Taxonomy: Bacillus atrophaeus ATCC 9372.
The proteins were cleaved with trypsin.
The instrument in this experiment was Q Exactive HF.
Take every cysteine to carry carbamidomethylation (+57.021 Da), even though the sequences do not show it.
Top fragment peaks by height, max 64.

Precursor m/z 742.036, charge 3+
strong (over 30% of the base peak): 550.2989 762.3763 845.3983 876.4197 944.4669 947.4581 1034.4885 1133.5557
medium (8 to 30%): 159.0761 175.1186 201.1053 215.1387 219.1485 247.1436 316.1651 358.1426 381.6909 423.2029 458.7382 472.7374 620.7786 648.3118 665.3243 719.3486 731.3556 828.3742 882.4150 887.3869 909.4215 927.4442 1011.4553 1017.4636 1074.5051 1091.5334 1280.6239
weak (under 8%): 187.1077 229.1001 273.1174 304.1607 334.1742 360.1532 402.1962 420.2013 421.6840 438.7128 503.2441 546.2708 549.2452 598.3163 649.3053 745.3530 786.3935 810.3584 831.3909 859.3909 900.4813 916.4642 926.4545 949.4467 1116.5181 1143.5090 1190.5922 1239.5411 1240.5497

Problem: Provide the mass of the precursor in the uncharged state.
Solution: Take the m/z, subtract 1.00728, multiply what remains by 3, and you get 2223.086 Da.

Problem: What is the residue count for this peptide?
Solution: Its length is 20 residues.

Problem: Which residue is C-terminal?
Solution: Arginine (R)

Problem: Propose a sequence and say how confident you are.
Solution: SADKTIDNVFVSANPDFVER, firm, 99%

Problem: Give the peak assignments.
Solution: b2 = 159.08, y1 = 175.12, int(VS) = 187.11, int(TI) = 215.14, int(VF-CO) = 219.15, int(VF) = 247.14, int(SAN) = 273.12, y2 = 304.16, int(FVS-H2O) = 316.17, int(FVS) = 334.17, int(PDF) = 360.15, y6++ = 381.69, b4 = 402.20, b8++ = 423.20, y7++ = 438.71, b9++ = 472.74, b5 = 503.24, b10++ = 546.27, y4 = 550.30, b6-H2O = 598.32, y5 = 665.32, b7 = 731.36, y6-NH3 = 745.35, y6 = 762.38, b8-NH3 = 828.37, b8 = 845.40, y7-NH3 = 859.39, y7 = 876.42, b9-H2O = 926.45, b9-NH3 = 927.44, b9 = 944.47, y8 = 947.46, y9-NH3 = 1017.46, y9 = 1034.49, b10-NH3 = 1074.51, b10 = 1091.53, y10 = 1133.56, b11 = 1190.59, y11 = 1280.62

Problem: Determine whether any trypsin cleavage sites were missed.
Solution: 1 (after K4).